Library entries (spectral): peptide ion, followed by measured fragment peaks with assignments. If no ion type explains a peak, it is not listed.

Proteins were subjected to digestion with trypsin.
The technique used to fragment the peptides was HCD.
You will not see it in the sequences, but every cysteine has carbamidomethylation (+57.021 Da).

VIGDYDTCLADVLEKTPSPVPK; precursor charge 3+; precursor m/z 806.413
129.102	16 [y1-18]
136.076	27 [Imm-Y]
147.112	7 [y1]
185.091	4 [int. PS]
185.165	100 [a2]
197.129	5 [int. PV]
213.159	30 [b2]
226.154	7 [y2-18]
244.165	45 [y2]
270.181	5 [b3]
279.097	4 [int. DY]
286.139	8 [int. IGD]
385.208	5 [b4]
440.285	6 [y4]
624.372	13 [y6]
690.898	3 [y13^2]
725.418	10 [y7]
827.442	6 [y15^2]
853.528	7 [y8]
877.974	10 [y16^2]
935.490	14 [y17^2]
982.559	10 [y9]
1008.504	5 [y18-17^2]
1017.025	15 [y18^2]
1074.512	7 [y19^2]
1094.031	6 [y20-18^2]
1095.640	15 [y10]
1103.045	51 [y20^2]
1159.566	5 [y21^2]
1194.708	8 [y11]
1309.750	12 [y12]
1380.769	13 [y13]
1493.831	5 [y14]
Estimated probability: 0.99

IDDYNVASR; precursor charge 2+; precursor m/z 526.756
136.076	25 [Imm-Y]
159.076	5 [int. AS]
175.119	20 [y1]
201.123	31 [a2]
229.118	25 [b2]
250.119	6 [int. YN-28]
262.151	8 [y2]
278.113	6 [int. YN]
333.188	25 [y3]
344.144	17 [b3]
432.256	16 [y4]
461.207	2 [y8-18^2]
529.273	5 [y5-17]
546.300	38 [y5]
709.362	40 [y6]
807.360	4 [y7-17]
824.389	81 [y7]
921.408	6 [y8-18]
922.394	3 [y8-17]
939.417	100 [y8]
Estimated probability: 0.99

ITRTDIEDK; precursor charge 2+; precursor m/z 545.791
129.102	56 [y1-18]
130.086	37 [y1-17]
147.113	62 [y1]
187.144	3 [a2]
189.086	4 [int. TD-28]
215.139	3 [b2]
217.082	4 [int. TD]
244.129	12 [y2-18]
245.112	9 [y2-17]
262.140	95 [y2]
294.160	2 [b5^2]
371.241	3 [b3]
373.172	13 [y3-18]
391.181	8 [y3]
489.248	4 [y8^2]
504.263	20 [y4]
536.784	25 [precursor-18^2]
587.315	73 [b5]
700.395	33 [b6]
801.442	22 [a7]
811.438	3 [b7-18]
829.442	100 [b7]
926.454	3 [b8-18]
944.469	90 [b8]
977.484	4 [y8]
Estimated probability: 0.99